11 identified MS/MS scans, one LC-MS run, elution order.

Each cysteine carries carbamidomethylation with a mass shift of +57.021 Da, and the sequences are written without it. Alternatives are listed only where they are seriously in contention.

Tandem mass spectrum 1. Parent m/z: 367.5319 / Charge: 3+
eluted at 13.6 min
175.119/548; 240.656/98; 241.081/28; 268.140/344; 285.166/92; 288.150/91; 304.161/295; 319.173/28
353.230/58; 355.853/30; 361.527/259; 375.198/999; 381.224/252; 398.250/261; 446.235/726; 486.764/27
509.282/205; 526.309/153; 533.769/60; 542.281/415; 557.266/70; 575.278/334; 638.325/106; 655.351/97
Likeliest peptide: QRLQEAAER
Estimated confidence: 0.99
Bond coverage: 8 of 8
Neutral mass: 1099.574 Da
Ion assignments: {"375.20": "y3", "446.24": "y4", "175.12": "y1", "268.14": "b2-NH3", "575.28": "y5", "304.16": "y2", "398.25": "b3", "361.53": "precursor-H2O(3+)", "381.22": "b3-NH3", "509.28": "b4-NH3", "526.31": "b4", "638.33": "b5-NH3", "655.35": "b5", "285.17": "b2", "557.27": "y5-H2O", "319.17": "b5-H2O(2+)", "486.76": "y8(2+)"}

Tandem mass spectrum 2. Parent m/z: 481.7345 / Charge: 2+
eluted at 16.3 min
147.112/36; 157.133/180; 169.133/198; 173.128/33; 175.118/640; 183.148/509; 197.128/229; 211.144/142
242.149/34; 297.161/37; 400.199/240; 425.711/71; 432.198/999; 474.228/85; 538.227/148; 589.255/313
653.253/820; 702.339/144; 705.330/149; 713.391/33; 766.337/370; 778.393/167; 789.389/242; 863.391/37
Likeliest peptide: VPIDSEM(+15.99)R
Estimated confidence: 0.99
Bond coverage: 5 of 7
Neutral mass: 961.454 Da
Ion assignments: {"432.20": "y7(2+)", "653.25": "y5", "175.12": "y1", "183.15": "PI-CO internal", "766.34": "y6", "589.26": "y5-CH4SO", "400.20": "y7-CH4SO(2+)", "197.13": "b2", "169.13": "a2", "538.23": "y4", "702.34": "y6-CH4SO", "211.14": "PI internal", "474.23": "y4-CH4SO", "863.39": "y7"}

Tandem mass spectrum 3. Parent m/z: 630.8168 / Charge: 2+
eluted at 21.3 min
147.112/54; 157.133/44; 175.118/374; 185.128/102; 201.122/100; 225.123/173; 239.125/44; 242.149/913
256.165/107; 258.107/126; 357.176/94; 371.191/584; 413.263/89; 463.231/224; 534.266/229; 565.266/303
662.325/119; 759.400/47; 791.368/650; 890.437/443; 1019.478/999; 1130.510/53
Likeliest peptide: IQEVEQAGGMAK
Estimated confidence: 0.99
Bond coverage: 7 of 11
Neutral mass: 1259.619 Da
Ion assignments: {"1019.48": "y10", "242.15": "b2", "791.37": "y8", "371.19": "b3", "890.44": "y9", "565.27": "y11-H2O(2+)", "534.27": "y6", "463.23": "y5", "225.12": "b2-NH3", "258.11": "QE internal", "662.33": "y7", "201.12": "y2-NH3", "357.18": "QEV internal", "147.11": "y1", "1130.51": "y11-NH3"}

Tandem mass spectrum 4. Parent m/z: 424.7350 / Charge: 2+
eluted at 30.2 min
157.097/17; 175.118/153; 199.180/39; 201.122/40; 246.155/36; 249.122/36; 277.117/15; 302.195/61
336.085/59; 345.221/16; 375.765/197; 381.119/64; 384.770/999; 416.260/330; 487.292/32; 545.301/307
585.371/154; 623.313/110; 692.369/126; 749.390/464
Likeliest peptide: VGFEAVAR
Estimated confidence: 0.99
Bond coverage: 7 of 7
Neutral mass: 847.455 Da
Ion assignments: {"749.39": "y7", "416.26": "y4", "545.30": "y5", "175.12": "y1", "692.37": "y6", "246.16": "y2", "249.12": "FE-CO internal", "157.10": "b2", "345.22": "y3", "277.12": "FE internal"}

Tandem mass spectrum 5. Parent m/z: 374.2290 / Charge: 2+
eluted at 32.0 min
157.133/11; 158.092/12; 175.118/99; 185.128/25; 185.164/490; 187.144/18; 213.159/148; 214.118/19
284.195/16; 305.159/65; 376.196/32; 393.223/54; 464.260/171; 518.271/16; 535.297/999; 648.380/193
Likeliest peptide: VLAAAFR
Estimated confidence: 0.99
Bond coverage: 5 of 6
Neutral mass: 746.443 Da
Ion assignments: {"535.30": "y5", "185.16": "a2", "648.38": "y6", "464.26": "y4", "213.16": "b2", "175.12": "y1", "305.16": "y2-NH3", "393.22": "y3", "376.20": "y3-NH3", "185.13": "LA internal", "214.12": "AAA internal", "284.20": "b3", "518.27": "y5-NH3", "158.09": "y1-NH3", "157.13": "LA-CO internal"}

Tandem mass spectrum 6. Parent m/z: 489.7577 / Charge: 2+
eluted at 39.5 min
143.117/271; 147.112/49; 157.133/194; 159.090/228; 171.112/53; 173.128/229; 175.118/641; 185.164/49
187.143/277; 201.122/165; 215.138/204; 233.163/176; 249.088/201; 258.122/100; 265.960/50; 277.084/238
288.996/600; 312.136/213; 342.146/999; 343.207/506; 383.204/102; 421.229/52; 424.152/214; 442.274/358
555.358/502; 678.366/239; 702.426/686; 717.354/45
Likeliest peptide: M(+15.99)EFLVPAR
Estimated confidence: 0.99
Bond coverage: 5 of 7
Neutral mass: 977.501 Da
Ion assignments: {"702.43": "y6", "175.12": "y1", "343.21": "y3", "555.36": "y5", "442.27": "y4", "277.08": "b2", "424.15": "b3", "249.09": "a2"}

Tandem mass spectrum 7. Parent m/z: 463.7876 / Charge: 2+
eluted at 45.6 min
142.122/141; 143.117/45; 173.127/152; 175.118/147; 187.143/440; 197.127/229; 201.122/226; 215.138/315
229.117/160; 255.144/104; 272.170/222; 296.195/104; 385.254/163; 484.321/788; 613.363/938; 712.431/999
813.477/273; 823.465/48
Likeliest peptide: LTVEVLPR
Estimated confidence: 0.99
Bond coverage: 7 of 7
Neutral mass: 925.561 Da
Ion assignments: {"712.43": "y6", "613.36": "y5", "484.32": "y4", "187.14": "a2", "215.14": "b2", "813.48": "y7", "197.13": "b2-H2O", "201.12": "TV internal", "272.17": "y2", "385.25": "y3", "229.12": "VE internal", "173.13": "TV-CO internal", "175.12": "y1", "296.20": "b3-H2O", "255.14": "y2-NH3"}

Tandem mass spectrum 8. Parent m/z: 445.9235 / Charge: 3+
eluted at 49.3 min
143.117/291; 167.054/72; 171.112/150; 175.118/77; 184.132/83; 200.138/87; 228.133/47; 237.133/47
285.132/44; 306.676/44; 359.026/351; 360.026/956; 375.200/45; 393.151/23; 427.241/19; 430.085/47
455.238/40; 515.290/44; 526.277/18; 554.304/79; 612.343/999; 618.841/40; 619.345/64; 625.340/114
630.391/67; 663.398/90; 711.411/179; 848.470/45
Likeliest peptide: VAGLFHVPGSVPR
Estimated confidence: 0.99
Bond coverage: 8 of 12
Neutral mass: 1334.749 Da
Ion assignments: {"612.34": "y6", "143.12": "a2", "711.41": "y7", "171.11": "b2", "625.34": "b6", "200.14": "a3", "175.12": "y1", "228.13": "b3", "237.13": "HV internal", "848.47": "y8", "306.68": "y6(2+)", "285.13": "FH internal", "515.29": "y5", "618.84": "y12(2+)", "455.24": "GLFH internal"}

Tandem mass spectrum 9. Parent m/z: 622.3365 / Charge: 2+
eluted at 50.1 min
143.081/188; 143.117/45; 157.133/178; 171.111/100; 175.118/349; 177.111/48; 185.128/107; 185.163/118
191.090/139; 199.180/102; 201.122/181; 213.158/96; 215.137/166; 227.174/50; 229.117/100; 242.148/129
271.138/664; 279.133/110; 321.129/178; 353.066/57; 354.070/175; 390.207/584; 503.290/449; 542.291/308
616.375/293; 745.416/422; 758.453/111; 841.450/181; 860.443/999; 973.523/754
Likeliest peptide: AAQIDELLGGTR
Estimated confidence: 0.99
Bond coverage: 8 of 11
Neutral mass: 1242.658 Da
Ion assignments: {"860.44": "y8", "973.52": "y9", "271.14": "b3", "390.21": "y4", "503.29": "y5", "745.42": "y7", "175.12": "y1", "542.29": "y10-H2O(2+)", "616.38": "y6", "143.08": "b2", "201.12": "ID-CO internal", "242.15": "QI internal", "199.18": "LL-CO internal", "229.12": "ID internal", "171.11": "LG internal", "227.17": "LL internal", "143.12": "LG-CO internal"}

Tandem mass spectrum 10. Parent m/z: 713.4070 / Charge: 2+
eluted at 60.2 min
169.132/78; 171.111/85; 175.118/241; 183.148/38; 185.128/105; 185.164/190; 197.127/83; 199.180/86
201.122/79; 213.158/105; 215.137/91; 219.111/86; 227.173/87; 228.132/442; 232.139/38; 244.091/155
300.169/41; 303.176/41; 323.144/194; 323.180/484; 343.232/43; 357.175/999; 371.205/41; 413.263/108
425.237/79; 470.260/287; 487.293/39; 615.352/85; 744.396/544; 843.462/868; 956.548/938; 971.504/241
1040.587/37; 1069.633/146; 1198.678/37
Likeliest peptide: INEILVEQALAGR
Estimated confidence: 0.99
Bond coverage: 10 of 12
Neutral mass: 1424.799 Da
Ion assignments: {"357.18": "b3", "956.55": "y9", "843.46": "y8", "744.40": "y7", "228.13": "b2", "470.26": "b4", "175.12": "y1", "185.16": "LV-CO internal", "244.09": "NE internal", "1069.63": "y10", "213.16": "LV internal", "185.13": "AL internal", "227.17": "IL internal", "199.18": "IL-CO internal", "615.35": "y6", "303.18": "y3", "487.29": "y5", "232.14": "y2", "1198.68": "y11"}

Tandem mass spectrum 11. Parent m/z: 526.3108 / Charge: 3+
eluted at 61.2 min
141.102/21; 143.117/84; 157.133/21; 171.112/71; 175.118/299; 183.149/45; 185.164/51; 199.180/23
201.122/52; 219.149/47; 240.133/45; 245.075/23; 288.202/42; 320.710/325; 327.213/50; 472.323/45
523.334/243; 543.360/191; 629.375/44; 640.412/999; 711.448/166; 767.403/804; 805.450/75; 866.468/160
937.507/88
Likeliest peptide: RGLPVEDVAPAALLR
Estimated confidence: 0.99
Bond coverage: 9 of 14
Neutral mass: 1575.911 Da
Ion assignments: {"640.41": "y6", "767.40": "b7", "320.71": "y6(2+)", "175.12": "y1", "523.33": "b5", "543.36": "y5", "711.45": "y7", "866.47": "b8", "937.51": "b9", "143.12": "GL-CO internal", "171.11": "GL internal", "327.21": "b3", "472.32": "y4", "240.13": "APA internal", "288.20": "y2", "245.08": "ED internal"}

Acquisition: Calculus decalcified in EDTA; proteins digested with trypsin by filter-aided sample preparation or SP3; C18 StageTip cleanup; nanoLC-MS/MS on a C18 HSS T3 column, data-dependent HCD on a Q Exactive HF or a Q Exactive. Sample details: organism: Homo sapiens; material: dental calculus (ancient). Digestion enzyme: trypsin. Recorded on Q Exactive HF.